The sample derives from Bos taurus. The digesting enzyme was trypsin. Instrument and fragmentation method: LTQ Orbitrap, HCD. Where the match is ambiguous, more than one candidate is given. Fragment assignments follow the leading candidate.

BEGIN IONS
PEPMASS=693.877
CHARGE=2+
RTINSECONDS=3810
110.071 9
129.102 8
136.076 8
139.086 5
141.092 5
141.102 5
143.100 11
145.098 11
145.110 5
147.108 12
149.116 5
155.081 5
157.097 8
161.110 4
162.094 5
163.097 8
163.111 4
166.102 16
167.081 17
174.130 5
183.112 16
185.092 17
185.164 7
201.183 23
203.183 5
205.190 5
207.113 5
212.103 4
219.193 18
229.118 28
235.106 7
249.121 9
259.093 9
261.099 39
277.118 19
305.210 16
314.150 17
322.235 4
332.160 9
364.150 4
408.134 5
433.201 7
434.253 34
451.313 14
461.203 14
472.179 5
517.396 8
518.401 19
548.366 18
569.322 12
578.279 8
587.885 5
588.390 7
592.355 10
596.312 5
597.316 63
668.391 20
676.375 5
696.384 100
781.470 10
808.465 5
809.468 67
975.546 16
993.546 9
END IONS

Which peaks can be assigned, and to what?
m/z 578.279: y5
m/z 434.253: b1
m/z 597.316: b2
m/z 696.384: b3
m/z 809.468: b4
m/z 993.546: b6
m/z 229.118: y2-18
m/z 975.546: b6-18
m/z 569.322: a2
m/z 668.391: a3
m/z 781.470: a4
m/z 157.097: int. PS-28
m/z 167.081: int. PS-18
m/z 185.092: int. PS
m/z 207.113: int. SF-28
m/z 235.106: int. SF
m/z 249.121: int. FE-28
m/z 277.118: int. FE
m/z 314.150: int. PSF-18
m/z 332.160: int. PSF
m/z 364.150: int. SFE
m/z 461.203: int. PSFE
m/z 136.076: imm(Y)
m/z 305.210: whole tag

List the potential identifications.
[+304.2054]-EYVLPSFEV
Match confidence: 0.98

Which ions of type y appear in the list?
y5.

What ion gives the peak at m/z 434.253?
That's b1 at m/z 434.253, in other words the first residue (E), charge 1+.